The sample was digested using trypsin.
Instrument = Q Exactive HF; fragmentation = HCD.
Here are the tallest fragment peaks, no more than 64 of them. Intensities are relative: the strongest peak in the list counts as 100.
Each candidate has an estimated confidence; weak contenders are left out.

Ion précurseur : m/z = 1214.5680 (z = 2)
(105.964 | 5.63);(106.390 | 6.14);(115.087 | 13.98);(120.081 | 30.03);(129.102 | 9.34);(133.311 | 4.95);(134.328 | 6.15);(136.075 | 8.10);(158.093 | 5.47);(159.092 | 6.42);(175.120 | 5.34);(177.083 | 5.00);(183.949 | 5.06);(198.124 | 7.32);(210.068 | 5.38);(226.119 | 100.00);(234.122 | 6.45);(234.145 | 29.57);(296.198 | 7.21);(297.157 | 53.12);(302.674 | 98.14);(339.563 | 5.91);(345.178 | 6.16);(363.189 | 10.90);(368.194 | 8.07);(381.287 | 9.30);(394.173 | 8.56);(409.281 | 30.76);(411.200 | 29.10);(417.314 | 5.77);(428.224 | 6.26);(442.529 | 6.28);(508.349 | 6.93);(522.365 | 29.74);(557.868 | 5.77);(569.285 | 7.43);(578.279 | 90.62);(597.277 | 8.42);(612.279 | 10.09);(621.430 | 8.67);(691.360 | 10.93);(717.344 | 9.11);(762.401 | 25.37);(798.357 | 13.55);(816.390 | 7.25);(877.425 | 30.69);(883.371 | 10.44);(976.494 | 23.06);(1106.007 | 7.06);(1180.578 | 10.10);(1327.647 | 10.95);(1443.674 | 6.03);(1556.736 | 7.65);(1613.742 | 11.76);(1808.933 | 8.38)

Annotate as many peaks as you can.
234.15 y2; 363.19 y3; 578.28 y5; 691.36 y6; 762.40 y7; 877.43 y8; 976.49 y9; 1180.58 y11; 1327.65 y12; 1556.74 y14; 1613.74 y15; 129.10 y1-18; 345.18 y3-18; 612.28 b6-17; 798.36 b7-17; 297.16 internal APQ; 368.19 internal APQA; 411.20 internal PQAN; 597.28 internal PQANW; 120.08 immonium F; 159.09 immonium W

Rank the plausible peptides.
- FAPQANWGNDFGFVDAISQESK (0.99)

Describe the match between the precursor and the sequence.
Calculated m/z 1214.5638 implies an error of +3.4 ppm.

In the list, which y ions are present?
y2, y3, y5, y6, y7, y8, y9, y11, y12, y14 and y15.

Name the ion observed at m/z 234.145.
You are looking at y2 at m/z 234.145, which corresponds to the last 2 residues (SK), charge 1+.